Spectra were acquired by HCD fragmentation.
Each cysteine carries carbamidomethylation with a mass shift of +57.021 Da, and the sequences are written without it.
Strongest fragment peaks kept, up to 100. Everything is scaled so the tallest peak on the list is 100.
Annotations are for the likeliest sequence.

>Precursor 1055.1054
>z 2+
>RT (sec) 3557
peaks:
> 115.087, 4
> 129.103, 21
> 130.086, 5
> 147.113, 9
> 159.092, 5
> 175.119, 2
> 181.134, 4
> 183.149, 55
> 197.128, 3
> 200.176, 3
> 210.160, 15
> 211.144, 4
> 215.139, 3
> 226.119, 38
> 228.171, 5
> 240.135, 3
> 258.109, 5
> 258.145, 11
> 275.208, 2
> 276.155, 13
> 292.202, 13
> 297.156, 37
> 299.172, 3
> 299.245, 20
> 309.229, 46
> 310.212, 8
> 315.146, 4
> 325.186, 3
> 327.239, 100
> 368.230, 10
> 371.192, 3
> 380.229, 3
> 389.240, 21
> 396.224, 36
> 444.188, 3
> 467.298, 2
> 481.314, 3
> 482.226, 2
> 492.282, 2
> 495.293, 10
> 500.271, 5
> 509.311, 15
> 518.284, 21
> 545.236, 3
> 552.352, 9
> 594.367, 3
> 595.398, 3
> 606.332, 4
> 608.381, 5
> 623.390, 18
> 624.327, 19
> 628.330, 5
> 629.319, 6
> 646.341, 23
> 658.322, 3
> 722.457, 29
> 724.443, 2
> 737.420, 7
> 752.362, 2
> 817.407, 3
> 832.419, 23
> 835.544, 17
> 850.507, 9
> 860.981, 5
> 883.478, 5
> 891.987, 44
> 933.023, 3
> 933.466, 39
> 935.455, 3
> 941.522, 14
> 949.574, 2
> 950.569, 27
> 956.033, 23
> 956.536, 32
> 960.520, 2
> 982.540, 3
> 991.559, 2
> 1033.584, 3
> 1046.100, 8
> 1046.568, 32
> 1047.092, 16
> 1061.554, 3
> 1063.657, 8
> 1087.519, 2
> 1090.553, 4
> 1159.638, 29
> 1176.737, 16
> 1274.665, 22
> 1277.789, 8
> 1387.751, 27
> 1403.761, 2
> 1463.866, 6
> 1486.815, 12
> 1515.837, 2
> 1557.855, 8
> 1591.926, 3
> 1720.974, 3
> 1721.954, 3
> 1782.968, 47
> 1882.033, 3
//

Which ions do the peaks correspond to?
129.103 [y1-H2O]; 130.086 [y1-NH3]; 147.113 [y1]; 159.092 [immonium W]; 197.128 [VP internal]; 200.176 [a2]; 210.160 [b2-H2O]; 211.144 [b2-NH3]; 215.139 [LT internal]; 226.119 [PQ internal]; 228.171 [b2]; 258.109 [QE internal]; 258.145 [y2-H2O]; 276.155 [y2]; 297.156 [PQA internal]; 299.172 [QAV internal]; 299.245 [a3]; 309.229 [b3-H2O]; 310.212 [b3-NH3]; 315.146 [WQ internal]; 325.186 [VPQ internal]; 327.239 [b3]; 371.192 [QEL internal]; 389.240 [y3]; 396.224 [VPQA internal]; 444.188 [WQE internal]; 500.271 [y4-H2O]; 509.311 [PQAVL internal]; 518.284 [y4]; 545.236 [TWQE internal]; 552.352 [b5]; 595.398 [a6]; 623.390 [b6]; 628.330 [y5-H2O]; 629.319 [y5-NH3]; 646.341 [y5]; 722.457 [b7]; 832.419 [y6]; 835.544 [b8]; 860.981 [b15(2+)]; 883.478 [y15-NH3(2+)]; 891.987 [y15(2+)]; 933.466 [y7]; 941.522 [y16(2+)]; 950.569 [b9]; 982.540 [y17-NH3(2+)]; 1046.100 [p-H2O(2+)]; 1063.657 [b10]; 1159.638 [y9]; 1176.737 [b11]; 1274.665 [y10]; 1277.789 [b12]; 1387.751 [y11]; 1463.866 [b13]; 1486.815 [y12]; 1557.855 [y13]; 1591.926 [b14]; 1720.974 [b15]; 1782.968 [y15]; 1882.033 [y16]

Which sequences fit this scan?
KVVPQAVLDLLTWQELEK (confident, 99%)

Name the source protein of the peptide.
E3 ubiquitin-protein ligase HECTD3 (HECTD3, Q5T447), residues 724 to 741.

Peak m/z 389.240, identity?
Peak m/z 389.240 -> y3: the last 3 residues (LEK), charge 1+.

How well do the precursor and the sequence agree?
The computed m/z is 1055.1013; the error is therefore +3.8 ppm.

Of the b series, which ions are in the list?
b2, b3, b5, b6, b7, b8, b9, b10, b11, b12, b13, b14 and b15.